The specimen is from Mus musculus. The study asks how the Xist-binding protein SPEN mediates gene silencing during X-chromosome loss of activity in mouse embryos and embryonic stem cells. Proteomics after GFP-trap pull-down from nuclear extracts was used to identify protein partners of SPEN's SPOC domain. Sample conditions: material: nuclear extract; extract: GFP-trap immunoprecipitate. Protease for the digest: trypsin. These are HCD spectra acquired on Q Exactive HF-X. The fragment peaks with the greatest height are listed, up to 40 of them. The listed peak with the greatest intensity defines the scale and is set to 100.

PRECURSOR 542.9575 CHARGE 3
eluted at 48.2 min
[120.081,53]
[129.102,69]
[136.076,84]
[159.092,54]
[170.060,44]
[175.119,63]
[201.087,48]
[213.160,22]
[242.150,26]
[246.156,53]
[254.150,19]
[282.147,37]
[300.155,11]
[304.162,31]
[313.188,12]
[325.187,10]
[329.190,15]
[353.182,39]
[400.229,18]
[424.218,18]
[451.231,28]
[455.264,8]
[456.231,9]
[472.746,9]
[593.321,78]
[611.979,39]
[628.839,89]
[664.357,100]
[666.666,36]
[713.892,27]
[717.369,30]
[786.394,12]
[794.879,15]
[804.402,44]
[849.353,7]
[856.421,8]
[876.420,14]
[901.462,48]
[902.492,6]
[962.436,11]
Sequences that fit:
1) EAVAAVAAAAAAAREER: 0.90
Elemental formula: C67H115N23O24
Theoretical neutral mass: 1625.8485 Da
Precursor error: +1.3 ppm
Bond coverage: 7 of 16
Protein match: Alanine- and arginine-rich domain-containing protein (Aard, Q811W1)
Observed mass: 1625.851 Da
Order taken from the database: E1-A2, V6-A8, A9-E15
Ions assigned: 175.12 y1 | 304.16 y2 | 472.75 y9^2 | 593.32 y12^2 | 628.84 y13^2 | 664.36 y14^2 | 713.89 y15^2 | 201.09 b2 | 300.16 b3 | 856.42 y8-17 | 282.15 b3-18 | 353.18 b4-18 | 424.22 b5-18 | 242.15 internal-AVA | 313.19 internal-AVAA